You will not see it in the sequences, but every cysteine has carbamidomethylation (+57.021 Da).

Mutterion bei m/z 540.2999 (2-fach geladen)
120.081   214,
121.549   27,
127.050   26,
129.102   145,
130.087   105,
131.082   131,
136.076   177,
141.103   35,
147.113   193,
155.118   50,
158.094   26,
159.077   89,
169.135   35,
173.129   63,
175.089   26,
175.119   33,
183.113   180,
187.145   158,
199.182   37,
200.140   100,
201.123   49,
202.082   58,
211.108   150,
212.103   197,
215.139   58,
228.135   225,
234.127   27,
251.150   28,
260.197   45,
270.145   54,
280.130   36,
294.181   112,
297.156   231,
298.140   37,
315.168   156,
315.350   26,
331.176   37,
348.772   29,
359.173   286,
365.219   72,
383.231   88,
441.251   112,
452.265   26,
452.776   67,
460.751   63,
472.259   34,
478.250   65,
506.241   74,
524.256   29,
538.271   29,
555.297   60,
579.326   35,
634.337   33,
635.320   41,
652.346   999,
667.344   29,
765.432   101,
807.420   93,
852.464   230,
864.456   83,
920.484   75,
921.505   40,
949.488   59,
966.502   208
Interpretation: INSIPNFFK (confidence 0.99)
Modifications: none
Monoisotopic mass: 1078.5811 Da
Bond coverage: 8 of 8
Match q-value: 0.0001
Neutral mass: 1078.585 Da
Assignments:
immonium F: 120.081
y1-H2O: 129.102
y1-NH3: 130.087
y1: 147.113
internal-SI-CO: 173.129
internal-SI-H2O: 183.113
a2: 200.140
internal-SI: 201.123
internal-NS: 202.082
b2-NH3: 211.108
internal-PN: 212.103
b2: 228.135
y2: 294.181
b3-H2O: 297.156
b3-NH3: 298.140
b3: 315.168
internal-PNF: 359.173
y3: 441.251
internal-IPNF: 472.259
internal-PNFF: 506.241
y4-NH3: 538.271
y4: 555.297
y5-NH3: 635.320
y5: 652.346
y6: 765.432
y7: 852.464
y8-NH3: 949.488
y8: 966.502

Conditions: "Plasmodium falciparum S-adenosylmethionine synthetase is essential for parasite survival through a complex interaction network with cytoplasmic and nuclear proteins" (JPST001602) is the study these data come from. Sample conditions: organism: Plasmodium falciparum; strain: NF54; extract: streptavidin pull-down of biotinylated proteins; method: nanoLC-MS/MS Orbitrap Exploris 480 DDA positive mode. The protease used was trypsin. Fragmentation by HCD.